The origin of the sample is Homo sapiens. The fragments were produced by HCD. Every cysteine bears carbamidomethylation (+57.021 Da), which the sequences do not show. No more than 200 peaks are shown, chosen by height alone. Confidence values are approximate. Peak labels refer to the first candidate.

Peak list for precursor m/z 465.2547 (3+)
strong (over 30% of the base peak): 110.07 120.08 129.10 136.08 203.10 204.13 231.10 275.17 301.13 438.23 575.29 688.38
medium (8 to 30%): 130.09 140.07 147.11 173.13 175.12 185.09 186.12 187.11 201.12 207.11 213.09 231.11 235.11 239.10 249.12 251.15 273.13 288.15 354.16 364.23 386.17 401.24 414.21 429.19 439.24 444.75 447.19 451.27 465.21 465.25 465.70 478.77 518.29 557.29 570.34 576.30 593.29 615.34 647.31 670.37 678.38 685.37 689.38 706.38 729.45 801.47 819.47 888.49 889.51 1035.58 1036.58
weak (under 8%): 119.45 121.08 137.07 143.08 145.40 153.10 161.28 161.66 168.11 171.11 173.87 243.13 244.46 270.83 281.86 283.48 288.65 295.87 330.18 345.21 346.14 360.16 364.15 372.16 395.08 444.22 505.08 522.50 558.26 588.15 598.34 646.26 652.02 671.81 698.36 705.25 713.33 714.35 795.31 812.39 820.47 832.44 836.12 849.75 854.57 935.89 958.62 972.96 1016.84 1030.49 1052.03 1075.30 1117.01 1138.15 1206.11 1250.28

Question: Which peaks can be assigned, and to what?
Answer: y1-H2O = 129.10, y5 = 575.29, immonium H = 110.07, int TE = 231.10, y4 = 438.23, immonium F = 120.08, int TE-CO = 203.10, int HY = 301.13, y6 = 688.38, y3 = 275.17, y2 = 204.13, immonium Y = 136.08, int SI-CO = 173.13, y5²⁺ = 288.15, y8 = 888.49, int HY-CO = 273.13, int FS = 235.11, y1-NH3 = 130.09, y1 = 147.11, b6 = 706.38, precursor³⁺ = 465.25, b7 = 819.47, y7 = 801.47, int IH = 251.15, y5 isotope = 576.30, y9 = 1035.58, b8²⁺ = 478.77, y8²⁺ = 444.75, int HYAG = 429.19, int IHY = 414.21, int IIH = 364.23, int SI = 201.12, y6 isotope = 689.38, int FS-CO = 207.11, y2-NH3 = 187.11, y9 isotope = 1036.58, int TE-H2O = 213.09, b5 = 593.29, y4 isotope = 439.24, y9²⁺ = 518.29, int SIIH = 451.27, y2-H2O = 186.12, y7²⁺ = 401.24, a6 = 678.38, immonium F isotope = 121.08, int EFS = 364.15, int EFS-H2O = 346.14, y5-NH3 = 558.26, b7 isotope = 820.47, y5²⁺ isotope = 288.65, int HYA = 372.16

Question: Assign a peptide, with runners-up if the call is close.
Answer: KTEFSIIHYAGK (almost certain)

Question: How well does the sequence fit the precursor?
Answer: Calculated m/z: 465.2540; error: +1.5 ppm.

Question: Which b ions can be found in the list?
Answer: b5, b6, b7 and b8.